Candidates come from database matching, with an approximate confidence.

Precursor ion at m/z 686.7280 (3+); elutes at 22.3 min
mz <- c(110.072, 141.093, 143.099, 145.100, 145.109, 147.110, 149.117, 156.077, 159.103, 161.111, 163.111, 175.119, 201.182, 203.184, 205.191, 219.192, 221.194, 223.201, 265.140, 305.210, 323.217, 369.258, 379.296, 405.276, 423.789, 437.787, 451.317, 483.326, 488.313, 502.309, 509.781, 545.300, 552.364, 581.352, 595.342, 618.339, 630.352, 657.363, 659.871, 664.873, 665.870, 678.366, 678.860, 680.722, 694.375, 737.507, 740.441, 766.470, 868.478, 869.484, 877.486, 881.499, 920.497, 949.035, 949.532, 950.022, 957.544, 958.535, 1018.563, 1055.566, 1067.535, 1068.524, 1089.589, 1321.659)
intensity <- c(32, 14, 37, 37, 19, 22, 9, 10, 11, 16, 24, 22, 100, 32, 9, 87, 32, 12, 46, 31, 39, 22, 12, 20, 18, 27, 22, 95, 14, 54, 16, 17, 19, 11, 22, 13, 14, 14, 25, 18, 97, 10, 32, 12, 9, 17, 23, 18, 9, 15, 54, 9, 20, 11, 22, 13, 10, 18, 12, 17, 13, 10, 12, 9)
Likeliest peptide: [iTRAQ8plex]-K[iTRAQ8plex]HEWESTTK[iTRAQ8plex] - very high, 99%
Modified residues: an iTRAQ 8-plex tag on the N-terminus, an iTRAQ 8-plex tag on K1 and an iTRAQ 8-plex tag on K9 | Molecular formula: C71[13C]21H148N23[15N]3O26 | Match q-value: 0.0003 | Protein: Spectrin beta chain (C7M84_024728, A0A423U089) | Protein positions: 2327-2335 | Precursor neutral mass: 2057.162 Da | Residues the ladder does not order: S6-T7
Ions assigned:
110.072,immonium H
305.210,tag ion
369.258,b1++
437.787,b2++
451.317,y1+
502.309,b3++
552.364,y2+
595.342,b4++
659.871,b5++
680.722,prec-H2O+++
694.375,b6-H2O++
737.507,b1+
740.441,y4+
869.484,y5+
1055.566,y6+
1321.659,y8+

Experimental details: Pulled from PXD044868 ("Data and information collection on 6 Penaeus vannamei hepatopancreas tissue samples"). The biological material was derived from Penaeus vannamei. Conditions of this sample: material: hepatopancreas; treatment: white spot syndrome virus infection; time: 12 h post infection. Digestion: trypsin. Acquisition was done on Q Exactive HF.